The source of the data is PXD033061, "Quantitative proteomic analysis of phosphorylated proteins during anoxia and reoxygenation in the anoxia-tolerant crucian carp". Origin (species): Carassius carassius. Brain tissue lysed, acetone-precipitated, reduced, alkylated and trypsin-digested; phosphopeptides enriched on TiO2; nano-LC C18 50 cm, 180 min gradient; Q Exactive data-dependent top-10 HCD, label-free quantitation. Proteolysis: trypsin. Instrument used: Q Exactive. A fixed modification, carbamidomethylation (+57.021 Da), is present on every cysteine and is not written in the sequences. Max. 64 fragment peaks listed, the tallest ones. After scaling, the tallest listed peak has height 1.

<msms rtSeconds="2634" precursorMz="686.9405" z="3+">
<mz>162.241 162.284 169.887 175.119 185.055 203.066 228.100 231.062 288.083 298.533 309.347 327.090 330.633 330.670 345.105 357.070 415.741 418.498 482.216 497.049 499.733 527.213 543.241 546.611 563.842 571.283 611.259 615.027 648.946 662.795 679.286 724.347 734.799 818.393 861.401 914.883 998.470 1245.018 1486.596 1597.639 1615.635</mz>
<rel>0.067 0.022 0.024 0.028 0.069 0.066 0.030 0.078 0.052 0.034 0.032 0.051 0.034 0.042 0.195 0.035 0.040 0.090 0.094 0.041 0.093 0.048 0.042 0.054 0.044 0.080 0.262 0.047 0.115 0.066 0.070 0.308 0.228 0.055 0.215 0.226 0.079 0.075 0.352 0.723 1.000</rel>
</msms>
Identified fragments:
175.119  y1+
482.216  y3+
611.259  y4+
724.347  y5+
861.401  y6+
998.470  y7+
499.733  y7++
679.286  y10++
1486.596  y11+
1615.635  y12+
914.883  y15++
231.062  b2+
288.083  b3+
345.105  b4+
734.799  y11-H2O++
1597.639  y12-H2O+
327.090  b4-H2O+
203.066  a2+
Candidates, best first:
  DDGGVEEEDDHHIEFCR (99%)
Elemental formula: C83H119N25O35S
Precursor mass error: -1.2 ppm
Order not shown by the fragments: E8-D10, F15-C16